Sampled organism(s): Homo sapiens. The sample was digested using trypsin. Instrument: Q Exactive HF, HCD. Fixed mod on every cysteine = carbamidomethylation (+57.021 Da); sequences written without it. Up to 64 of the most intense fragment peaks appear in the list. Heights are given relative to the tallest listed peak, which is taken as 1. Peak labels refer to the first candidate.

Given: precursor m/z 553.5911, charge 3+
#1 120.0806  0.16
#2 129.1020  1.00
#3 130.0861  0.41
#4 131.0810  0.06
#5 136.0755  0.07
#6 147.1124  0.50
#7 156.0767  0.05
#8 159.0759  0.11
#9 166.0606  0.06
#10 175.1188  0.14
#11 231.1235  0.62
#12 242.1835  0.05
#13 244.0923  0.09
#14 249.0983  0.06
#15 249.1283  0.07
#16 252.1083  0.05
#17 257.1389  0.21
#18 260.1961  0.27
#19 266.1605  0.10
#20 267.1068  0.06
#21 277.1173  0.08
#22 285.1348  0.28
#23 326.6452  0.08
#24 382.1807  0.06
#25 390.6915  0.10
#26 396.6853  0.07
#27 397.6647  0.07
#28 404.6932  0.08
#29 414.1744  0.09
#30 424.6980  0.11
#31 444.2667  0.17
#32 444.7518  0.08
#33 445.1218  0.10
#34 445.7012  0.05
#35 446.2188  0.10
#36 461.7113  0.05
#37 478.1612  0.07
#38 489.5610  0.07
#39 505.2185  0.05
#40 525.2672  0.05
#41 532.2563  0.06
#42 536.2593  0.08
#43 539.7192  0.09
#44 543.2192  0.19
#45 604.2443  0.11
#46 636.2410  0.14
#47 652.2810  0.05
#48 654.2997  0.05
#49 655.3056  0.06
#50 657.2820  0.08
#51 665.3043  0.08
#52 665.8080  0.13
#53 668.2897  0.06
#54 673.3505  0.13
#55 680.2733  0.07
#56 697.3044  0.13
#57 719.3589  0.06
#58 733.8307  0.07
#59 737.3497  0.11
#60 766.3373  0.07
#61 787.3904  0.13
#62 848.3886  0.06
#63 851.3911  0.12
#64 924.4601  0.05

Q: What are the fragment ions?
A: {"Imm-F": 120.08, "y1-H2O": 129.10, "y1-NH3": 130.09, "y1": 147.11, "y2-H2O": 242.18, "y2": 260.20, "b2": 266.16, "b6(2+)": 404.69, "int(HFE)": 414.17, "b7(2+)": 461.71, "int(SM[Oxidation]NE)": 478.16, "precursor-CH4SO(3+)": 532.26, "int(HFEE)": 543.22, "y11-CH4SO(2+)": 665.30, "y11-CH4SO(2+) iso1": 665.81, "y6-CH4SO": 673.35, "y11(2+)": 697.30, "y6": 737.35, "y7-CH4SO": 787.39, "y7": 851.39}

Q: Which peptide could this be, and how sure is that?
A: {"KHFEEHNSM[Oxidation]NELK": "99%"}

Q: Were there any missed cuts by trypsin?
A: Uncut after K1; total 1.

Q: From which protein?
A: Nucleolar and spindle-associated protein 1 (NUSAP1, Q9BXS6), residues 208 to 220.